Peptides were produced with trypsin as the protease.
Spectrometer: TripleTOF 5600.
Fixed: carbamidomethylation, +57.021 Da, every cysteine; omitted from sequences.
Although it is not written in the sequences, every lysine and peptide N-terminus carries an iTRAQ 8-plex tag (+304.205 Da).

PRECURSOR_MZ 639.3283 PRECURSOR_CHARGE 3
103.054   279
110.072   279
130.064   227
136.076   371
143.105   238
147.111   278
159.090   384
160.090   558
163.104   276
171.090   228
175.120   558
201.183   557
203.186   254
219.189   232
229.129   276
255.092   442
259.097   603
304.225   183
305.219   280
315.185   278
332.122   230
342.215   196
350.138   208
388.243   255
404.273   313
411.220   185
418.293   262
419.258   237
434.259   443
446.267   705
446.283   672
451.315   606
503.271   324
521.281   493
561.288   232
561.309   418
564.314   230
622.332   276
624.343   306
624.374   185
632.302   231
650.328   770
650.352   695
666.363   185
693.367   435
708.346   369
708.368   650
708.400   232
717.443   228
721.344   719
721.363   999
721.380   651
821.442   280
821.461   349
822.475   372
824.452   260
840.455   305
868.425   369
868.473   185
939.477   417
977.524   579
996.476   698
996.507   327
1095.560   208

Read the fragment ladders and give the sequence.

Taking the precursor at m/z 639.3283 with its charge of 3+, we get a neutral mass of 1914.963 Da.

With water plus a proton (19.018) as the starting point, the y ladder from the C-terminus reads:
y1 175.120: +156.102 = R
y(n) 446.267: +271.147 = a gap consistent with D + R
y(n) 561.309: +115.042 = D
y(n) 708.368: +147.059 = F
y(n) 821.461: +113.093 = L/I
Gap between the last y ion and the whole peptide (MH+): 1094.51 = a gap, left open

b ladder as read from the N-terminus, with a proton (1.007) as the base:
b1 434.259: +433.252 = E with the terminal +304.21
b2 521.281: +87.022 = S
b3 650.328: +129.047 = E
b4 721.363: +71.035 = A
b5 868.425: +147.062 = F
b6 939.477: +71.052 = A
b7 996.507: +57.030 = G
b8 1095.560: +99.053 = V

Reading, N- to C-terminus: ESEAFAGVLFD[271.147 Da]R (unresolved stretches are given as masses). L = Leu or Ile.

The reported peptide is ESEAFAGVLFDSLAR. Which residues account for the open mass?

SLA weighs 271.153, for the gap of 271.147.
Its calculated mass is 1914.999 Da, and the precursor gives 1914.963.

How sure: 0.99
Annotation:
  721.363 b4
  650.328 b3
  446.267 y4
  708.368 y6
  977.524 y9
  175.120 y1
  521.281 b2
  434.259 b1
  693.367 a4
  561.309 y5
  939.477 b6
  868.425 b5
  821.461 y7
  996.507 b7
  503.271 b2-H2O
  229.129 y2-NH3
  622.332 a3
  1095.560 b8
  342.215 y3-NH3